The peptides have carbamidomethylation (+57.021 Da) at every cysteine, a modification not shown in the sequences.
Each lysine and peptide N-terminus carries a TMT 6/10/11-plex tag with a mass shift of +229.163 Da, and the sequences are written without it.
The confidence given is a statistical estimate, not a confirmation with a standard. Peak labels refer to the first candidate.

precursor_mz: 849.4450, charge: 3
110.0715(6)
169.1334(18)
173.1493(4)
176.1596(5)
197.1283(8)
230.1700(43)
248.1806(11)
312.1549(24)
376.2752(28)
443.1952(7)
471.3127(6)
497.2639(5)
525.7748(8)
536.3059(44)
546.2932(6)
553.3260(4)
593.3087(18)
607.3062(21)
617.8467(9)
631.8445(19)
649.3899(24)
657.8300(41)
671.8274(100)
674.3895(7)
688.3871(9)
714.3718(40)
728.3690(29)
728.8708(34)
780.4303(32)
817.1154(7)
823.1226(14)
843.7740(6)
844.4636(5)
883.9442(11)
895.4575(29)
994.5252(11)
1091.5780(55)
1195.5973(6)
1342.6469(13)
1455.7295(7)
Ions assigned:
mz,ion
169.1334,int. PV-CO
197.1283,int. PV
230.1700,cleaved tag
312.1549,int. PVD
376.2752,y1+
443.1952,int. PVDM
497.2639,b3++
525.7748,b4++
536.3059,y2+
546.2932,y7++
607.3062,b5++
649.3899,y3+
671.8274,b6++
728.3690,b7++
728.8708,b7++ 13C
780.4303,y4+
883.9442,b10++
895.4575,y5+
994.5252,y6+
1091.5780,y7+
1195.5973,b5-H2O+
1342.6469,b6+
1455.7295,b7+
Sequence: YKY(ph)GYEIPVDMLCK
Probability correct: 0.75
Other possibilities: Y(ph)KYGYEIPVDMLCK (0.10)
From protein: Proteasome subunit alpha type-6 (PSMA6, P60900); Observed mass: 2545.313 Da

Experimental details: Sample from Homo sapiens. Conditions of this sample: strain: patient-derived xenograft line GBM84; material: glioblastoma xenograft tumour tissue; health: glioblastoma; method: TMT10plex labelling. Proteins were digested with trypsin. Fragmentation mode: HCD.